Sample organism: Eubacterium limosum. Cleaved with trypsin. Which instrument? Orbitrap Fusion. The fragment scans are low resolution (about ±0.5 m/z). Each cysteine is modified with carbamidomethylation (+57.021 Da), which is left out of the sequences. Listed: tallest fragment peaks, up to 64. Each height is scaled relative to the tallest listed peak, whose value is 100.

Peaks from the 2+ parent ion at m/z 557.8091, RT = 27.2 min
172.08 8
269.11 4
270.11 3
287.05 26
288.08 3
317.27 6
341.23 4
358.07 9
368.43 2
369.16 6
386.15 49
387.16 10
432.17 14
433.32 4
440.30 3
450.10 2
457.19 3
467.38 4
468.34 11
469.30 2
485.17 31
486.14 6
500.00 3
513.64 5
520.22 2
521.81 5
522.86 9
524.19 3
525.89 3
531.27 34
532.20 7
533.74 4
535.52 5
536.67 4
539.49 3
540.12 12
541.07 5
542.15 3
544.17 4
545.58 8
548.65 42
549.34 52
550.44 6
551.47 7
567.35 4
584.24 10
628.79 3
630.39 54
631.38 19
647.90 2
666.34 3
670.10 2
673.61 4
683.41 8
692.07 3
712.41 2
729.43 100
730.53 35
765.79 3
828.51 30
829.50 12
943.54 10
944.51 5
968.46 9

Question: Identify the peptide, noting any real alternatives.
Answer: NGDVVVVDGLK
ID confidence: 99%

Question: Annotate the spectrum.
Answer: 729.43 -> y7 | 630.39 -> y6 | 386.15 -> b4 | 548.65 -> precursor-H2O(2+) | 730.53 -> y7 13C | 531.27 -> y5 | 485.17 -> b5 | 828.51 -> y8 | 287.05 -> b3 | 631.38 -> y6 13C | 432.17 -> y4 | 829.50 -> y8 13C | 468.34 -> b5-NH3 | 943.54 -> y9 | 387.16 -> b4 13C | 584.24 -> b6 | 968.46 -> b10 | 358.07 -> a4 | 683.41 -> b7 | 172.08 -> b2 | 532.20 -> y5 13C | 486.14 -> b5 13C | 317.27 -> y3 | 369.16 -> b4-NH3 | 944.51 -> y9 13C | 567.35 -> b6-NH3 | 433.32 -> y4 13C | 269.11 -> b3-H2O | 666.34 -> b7-NH3 | 457.19 -> a5 | 469.30 -> b5-NH3 13C | 712.41 -> y7-NH3

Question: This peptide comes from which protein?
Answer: Phosphoenolpyruvate-protein phosphotransferase (ptsP, A0AAC9QV29), residues 213 to 223.

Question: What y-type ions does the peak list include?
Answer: y3, y4, y5, y6, y7, y8 and y9.

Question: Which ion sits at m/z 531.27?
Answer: The m/z 531.27 peak is y5, meaning the last 5 residues (VDGLK), charge 1+.

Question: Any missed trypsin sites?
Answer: Zero missed sites.